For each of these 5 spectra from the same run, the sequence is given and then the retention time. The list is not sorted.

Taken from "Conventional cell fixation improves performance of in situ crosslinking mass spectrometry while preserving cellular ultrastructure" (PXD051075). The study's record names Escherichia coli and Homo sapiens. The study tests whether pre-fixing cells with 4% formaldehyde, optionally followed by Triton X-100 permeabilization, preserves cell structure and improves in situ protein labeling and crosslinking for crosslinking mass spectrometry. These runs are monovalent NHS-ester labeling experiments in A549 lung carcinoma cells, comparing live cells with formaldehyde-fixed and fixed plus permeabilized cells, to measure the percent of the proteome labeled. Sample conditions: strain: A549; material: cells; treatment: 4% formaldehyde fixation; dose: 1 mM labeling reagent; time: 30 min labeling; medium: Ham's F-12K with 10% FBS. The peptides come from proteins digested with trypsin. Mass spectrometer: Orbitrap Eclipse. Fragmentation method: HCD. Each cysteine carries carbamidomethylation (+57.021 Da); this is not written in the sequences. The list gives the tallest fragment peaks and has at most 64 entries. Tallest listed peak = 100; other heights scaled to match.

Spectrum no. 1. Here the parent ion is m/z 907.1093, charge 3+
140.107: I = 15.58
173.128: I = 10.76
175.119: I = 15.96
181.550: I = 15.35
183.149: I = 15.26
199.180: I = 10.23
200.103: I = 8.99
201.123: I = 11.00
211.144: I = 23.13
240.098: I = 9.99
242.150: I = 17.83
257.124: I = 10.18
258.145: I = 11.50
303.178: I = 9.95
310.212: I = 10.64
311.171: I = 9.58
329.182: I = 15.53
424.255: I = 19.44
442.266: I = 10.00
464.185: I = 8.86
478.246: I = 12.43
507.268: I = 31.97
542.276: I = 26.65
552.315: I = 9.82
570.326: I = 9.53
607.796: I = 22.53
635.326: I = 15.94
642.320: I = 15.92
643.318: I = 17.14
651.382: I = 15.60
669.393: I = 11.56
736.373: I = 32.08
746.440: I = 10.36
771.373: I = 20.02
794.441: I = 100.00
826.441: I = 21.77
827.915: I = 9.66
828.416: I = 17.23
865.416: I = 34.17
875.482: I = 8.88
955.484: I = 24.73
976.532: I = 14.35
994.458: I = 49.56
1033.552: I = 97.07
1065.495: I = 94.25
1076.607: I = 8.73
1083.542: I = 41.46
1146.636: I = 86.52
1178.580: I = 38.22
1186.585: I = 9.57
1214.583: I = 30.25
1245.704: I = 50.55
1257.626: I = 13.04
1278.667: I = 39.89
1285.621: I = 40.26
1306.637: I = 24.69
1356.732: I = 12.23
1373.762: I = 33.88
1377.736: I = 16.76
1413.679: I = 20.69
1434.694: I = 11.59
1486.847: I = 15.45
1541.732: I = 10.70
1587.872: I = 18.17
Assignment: RLQEDK(prop)EQMAQQLAEETQGFQR, fairly high
Ions assigned: y1 (175.119); int(AQ) (200.103); int(LQ) (242.150); int(QQ) (257.124); y2 (303.178); b7^2 (478.246); y4 (507.268); b8^2 (542.276); b9^2 (607.796); y5 (635.326); b5 (642.320); b10^2 (643.318); y6 (736.373); b12^2 (771.373); b6 (826.441); b13^2 (827.915); b13^2+i (828.416); y7 (865.416); b7 (955.484); y8 (994.458); y9 (1065.495); b8 (1083.542); y10 (1178.580); a9 (1186.585); b9 (1214.583); a10 (1257.626); b10 (1285.621); y11 (1306.637); b11 (1413.679); y12 (1434.694); b12 (1541.732)
Elution time: 141.5 minutes

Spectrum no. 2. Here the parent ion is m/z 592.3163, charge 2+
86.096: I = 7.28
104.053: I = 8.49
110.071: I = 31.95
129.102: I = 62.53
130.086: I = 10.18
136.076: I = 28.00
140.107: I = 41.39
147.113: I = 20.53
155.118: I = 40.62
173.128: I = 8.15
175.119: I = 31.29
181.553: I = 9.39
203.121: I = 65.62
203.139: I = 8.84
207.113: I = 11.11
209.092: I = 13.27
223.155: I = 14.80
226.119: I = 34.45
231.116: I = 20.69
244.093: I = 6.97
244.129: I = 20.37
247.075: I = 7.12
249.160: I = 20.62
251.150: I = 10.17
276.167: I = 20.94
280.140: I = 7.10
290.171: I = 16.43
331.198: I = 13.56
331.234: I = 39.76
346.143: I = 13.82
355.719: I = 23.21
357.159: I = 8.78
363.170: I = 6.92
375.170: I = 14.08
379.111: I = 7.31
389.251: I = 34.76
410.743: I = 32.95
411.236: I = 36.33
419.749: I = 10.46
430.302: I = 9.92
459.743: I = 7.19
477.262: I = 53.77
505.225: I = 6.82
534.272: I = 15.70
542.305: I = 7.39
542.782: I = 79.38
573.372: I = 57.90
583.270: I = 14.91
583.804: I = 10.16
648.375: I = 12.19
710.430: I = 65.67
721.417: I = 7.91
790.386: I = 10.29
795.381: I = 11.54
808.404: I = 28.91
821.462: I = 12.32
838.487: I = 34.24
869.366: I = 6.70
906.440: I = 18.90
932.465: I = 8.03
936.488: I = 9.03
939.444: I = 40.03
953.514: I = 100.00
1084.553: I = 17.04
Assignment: VMDQHK(prop)LTR, fairly high
Ions assigned: imm L/I (86.096); imm M (104.053); imm H (110.071); y1 (175.119); a2 (203.121); b2 (231.116); int(DQ) (244.093); int(MD) (247.075); y2 (276.167); b3 (346.143); y5^2 (355.719); y3 (389.251); y6-H2O^2 (410.743); y6-NH3^2 (411.236); y6^2 (419.749); y7^2 (477.262); y8-NH3^2 (534.272); y8^2 (542.782); y4 (573.372); precursor-NH3^2 (583.804); y5 (710.430); b6 (795.381); y6-NH3 (821.462); y6 (838.487); y7-NH3 (936.488); y7 (953.514); y8 (1084.553)
Elution time: 35.2 minutes

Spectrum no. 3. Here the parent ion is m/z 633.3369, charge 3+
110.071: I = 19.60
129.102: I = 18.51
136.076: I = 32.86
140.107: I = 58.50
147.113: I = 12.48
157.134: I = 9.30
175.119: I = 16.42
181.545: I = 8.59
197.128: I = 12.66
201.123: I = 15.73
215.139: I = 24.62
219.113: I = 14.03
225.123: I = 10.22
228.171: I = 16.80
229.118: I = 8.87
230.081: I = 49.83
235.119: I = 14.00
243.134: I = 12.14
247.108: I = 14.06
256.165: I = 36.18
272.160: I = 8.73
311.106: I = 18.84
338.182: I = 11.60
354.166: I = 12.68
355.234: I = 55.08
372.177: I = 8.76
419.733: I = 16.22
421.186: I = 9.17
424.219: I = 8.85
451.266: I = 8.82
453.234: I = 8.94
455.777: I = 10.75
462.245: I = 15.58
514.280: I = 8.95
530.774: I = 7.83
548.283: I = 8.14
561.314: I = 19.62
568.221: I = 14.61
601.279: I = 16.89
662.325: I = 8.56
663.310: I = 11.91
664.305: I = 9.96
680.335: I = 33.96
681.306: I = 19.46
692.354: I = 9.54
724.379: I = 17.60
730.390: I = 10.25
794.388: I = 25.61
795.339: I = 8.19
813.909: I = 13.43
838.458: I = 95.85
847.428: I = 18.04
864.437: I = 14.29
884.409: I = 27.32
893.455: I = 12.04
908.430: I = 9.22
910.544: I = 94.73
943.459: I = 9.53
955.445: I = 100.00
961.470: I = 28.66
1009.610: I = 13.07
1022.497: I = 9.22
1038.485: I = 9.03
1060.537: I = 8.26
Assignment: HPELADK(prop)NVPNLHVMK, fairly high
Ions assigned: imm H (110.071); y1-H2O (129.102); y1 (147.113); b2 (235.119); y7^2 (419.733); b7^2 (424.219); int(PNLH) (462.245); y4 (514.280); b9^2 (530.774); b5 (548.283); int(PNLHV) (561.314); b6 (663.310); int(PNLHVM) (692.354); y6-NH3 (724.379); y7 (838.458); b7 (847.428); b8-H2O (943.459); b8 (961.470); b9 (1060.537)
Elution time: 85.0 minutes

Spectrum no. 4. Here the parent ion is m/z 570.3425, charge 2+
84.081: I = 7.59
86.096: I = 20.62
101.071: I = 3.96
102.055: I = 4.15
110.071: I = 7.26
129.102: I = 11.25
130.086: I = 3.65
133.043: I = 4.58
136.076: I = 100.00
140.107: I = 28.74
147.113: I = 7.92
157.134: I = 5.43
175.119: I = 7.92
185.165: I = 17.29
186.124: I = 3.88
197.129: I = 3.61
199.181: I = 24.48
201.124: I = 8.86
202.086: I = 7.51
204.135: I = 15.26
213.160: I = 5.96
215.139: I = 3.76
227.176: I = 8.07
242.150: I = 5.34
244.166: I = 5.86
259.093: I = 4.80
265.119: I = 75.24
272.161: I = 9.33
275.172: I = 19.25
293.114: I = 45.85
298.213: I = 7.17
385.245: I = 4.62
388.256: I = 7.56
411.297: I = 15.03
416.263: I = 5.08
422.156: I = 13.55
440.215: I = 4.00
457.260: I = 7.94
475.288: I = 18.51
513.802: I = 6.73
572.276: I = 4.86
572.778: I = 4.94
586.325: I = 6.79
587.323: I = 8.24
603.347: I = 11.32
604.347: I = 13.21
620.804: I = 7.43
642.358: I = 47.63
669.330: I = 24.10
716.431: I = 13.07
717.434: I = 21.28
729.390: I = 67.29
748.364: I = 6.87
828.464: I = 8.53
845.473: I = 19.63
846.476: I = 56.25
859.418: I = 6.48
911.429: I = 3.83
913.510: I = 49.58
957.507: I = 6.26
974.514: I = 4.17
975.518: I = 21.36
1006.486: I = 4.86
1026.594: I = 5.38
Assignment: ILK(prop)SPEIQR, fairly high
Ions assigned: imm L/I (86.096); imm Q (101.071); imm E (102.055); y1 (175.119); a2 (199.181); b2 (227.176); int(LK(prop)S) (385.245); b3 (411.297); y3 (416.263); y7^2 (457.260); y8^2 (513.802); y5 (642.358); y6 (729.390); y7 (913.510); y8 (1026.594)
Elution time: 63.6 minutes

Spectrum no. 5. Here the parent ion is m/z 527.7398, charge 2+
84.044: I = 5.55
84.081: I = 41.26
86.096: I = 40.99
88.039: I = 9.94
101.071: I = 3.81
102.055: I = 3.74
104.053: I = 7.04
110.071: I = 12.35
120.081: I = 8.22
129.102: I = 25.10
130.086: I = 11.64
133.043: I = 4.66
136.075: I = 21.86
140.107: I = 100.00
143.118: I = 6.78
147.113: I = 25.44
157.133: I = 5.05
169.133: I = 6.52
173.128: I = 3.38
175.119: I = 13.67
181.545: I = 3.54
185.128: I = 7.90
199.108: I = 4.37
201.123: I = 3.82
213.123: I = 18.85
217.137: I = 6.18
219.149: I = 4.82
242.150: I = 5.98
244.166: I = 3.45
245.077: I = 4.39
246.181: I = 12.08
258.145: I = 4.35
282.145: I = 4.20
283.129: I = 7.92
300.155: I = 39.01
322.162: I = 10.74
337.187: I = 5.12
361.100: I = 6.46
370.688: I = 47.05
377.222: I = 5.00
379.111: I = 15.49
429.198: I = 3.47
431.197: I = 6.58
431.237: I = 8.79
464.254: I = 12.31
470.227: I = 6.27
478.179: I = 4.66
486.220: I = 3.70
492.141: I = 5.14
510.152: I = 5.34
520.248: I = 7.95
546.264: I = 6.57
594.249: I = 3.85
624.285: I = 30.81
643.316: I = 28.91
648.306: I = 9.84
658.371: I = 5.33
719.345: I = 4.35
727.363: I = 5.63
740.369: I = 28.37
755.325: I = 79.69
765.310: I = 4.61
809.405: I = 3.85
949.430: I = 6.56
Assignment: DK(prop)MCSMVK, fairly high
Ions assigned: imm K-NH3 (84.081); a1 (88.039); imm M (104.053); y1-H2O (129.102); y1-NH3 (130.086); imm C(cam) (133.043); y1 (147.113); y2 (246.181); b2-H2O (282.145); b2-NH3 (283.129); b2 (300.155); int(MCS-H2O) (361.100); y3 (377.222); int(MCS) (379.111); b3 (431.197); y4 (464.254); y7^2 (470.227); int(CSMV) (478.179); int(MCSM) (510.152); y5 (624.285); y6 (755.325)
Elution time: 59.6 minutes